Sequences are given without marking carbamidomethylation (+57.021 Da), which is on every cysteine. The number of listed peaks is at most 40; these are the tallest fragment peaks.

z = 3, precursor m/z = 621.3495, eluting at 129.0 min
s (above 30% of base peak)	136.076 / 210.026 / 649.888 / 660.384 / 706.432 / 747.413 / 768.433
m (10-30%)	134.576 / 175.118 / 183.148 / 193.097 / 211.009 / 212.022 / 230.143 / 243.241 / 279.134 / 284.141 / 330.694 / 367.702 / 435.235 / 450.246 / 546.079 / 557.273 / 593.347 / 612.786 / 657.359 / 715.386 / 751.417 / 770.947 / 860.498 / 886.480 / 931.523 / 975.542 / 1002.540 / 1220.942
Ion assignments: 175.118 is y1; 450.246 is y4; 660.384 is y6; 330.694 is y6 2+; 747.413 is y7; 860.498 is y8; 768.433 is b6; 1002.540 is b8; 134.576 is b2-NH3 2+; 136.076 is immonium Y
Leading candidate: QRILQEYALSPLFGAR (highly likely)
Molecular formula: C85H136N24O23 | Calculated mass: 1861.0210 Da | Precursor error: +3.0 ppm | Explained intensity: 42% | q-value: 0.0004 | Observed mass: 1861.027 Da | Residues the ladder does not order: Q1-E6, Y7-A8, P11-L12, F13-A15

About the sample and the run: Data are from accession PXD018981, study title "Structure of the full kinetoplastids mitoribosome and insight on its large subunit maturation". Species in the dataset: Leishmania tarentolae and Trypanosoma cruzi cruzi. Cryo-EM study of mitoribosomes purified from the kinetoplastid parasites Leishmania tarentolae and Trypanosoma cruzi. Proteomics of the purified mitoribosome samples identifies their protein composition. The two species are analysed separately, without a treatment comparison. Digestion enzyme: trypsin. Source instrument: Q Exactive.